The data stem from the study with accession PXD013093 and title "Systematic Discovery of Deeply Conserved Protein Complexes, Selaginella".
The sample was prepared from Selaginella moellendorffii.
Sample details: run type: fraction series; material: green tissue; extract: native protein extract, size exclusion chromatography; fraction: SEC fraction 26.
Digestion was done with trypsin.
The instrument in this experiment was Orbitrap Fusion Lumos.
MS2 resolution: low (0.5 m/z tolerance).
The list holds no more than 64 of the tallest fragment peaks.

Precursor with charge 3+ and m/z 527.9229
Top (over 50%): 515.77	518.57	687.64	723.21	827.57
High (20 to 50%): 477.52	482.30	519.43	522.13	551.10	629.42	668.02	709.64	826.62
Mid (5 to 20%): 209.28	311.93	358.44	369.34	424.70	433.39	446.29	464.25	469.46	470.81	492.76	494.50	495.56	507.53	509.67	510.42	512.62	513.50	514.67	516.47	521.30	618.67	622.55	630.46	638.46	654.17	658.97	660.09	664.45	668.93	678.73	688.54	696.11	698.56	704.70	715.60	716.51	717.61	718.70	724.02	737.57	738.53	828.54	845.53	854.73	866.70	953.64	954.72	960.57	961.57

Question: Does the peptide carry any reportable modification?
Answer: No modification to report.

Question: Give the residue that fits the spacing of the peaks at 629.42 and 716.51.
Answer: The match is serine (S): gap 87.09, residue mass 87.03.

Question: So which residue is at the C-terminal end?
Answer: Lysine (K)

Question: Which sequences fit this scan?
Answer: HAGSEFSEDKFVTK 99%

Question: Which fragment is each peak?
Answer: 209.28 = b_2, 477.52 = y_8²⁺, 482.30 = b_5, 494.50 = y_4, 522.13 = prec-H2O³⁺, 551.10 = y_9²⁺, 618.67 = b_11²⁺, 622.55 = y_5, 629.42 = b_6, 630.46 = b_6 M+1, 658.97 = y_11²⁺ or b_12-H2O²⁺, 668.02 = b_12²⁺, 687.64 = y_12²⁺, 709.64 = b_13-H2O²⁺, 716.51 = b_7, 717.61 = b_7 M+1, 718.70 = b_13²⁺, 723.21 = y_13²⁺, 737.57 = y_6, 738.53 = y_6 M+1, 845.53 = b_8, 953.64 = y_8, 954.72 = y_8 M+1, 960.57 = b_9, 961.57 = b_9 M+1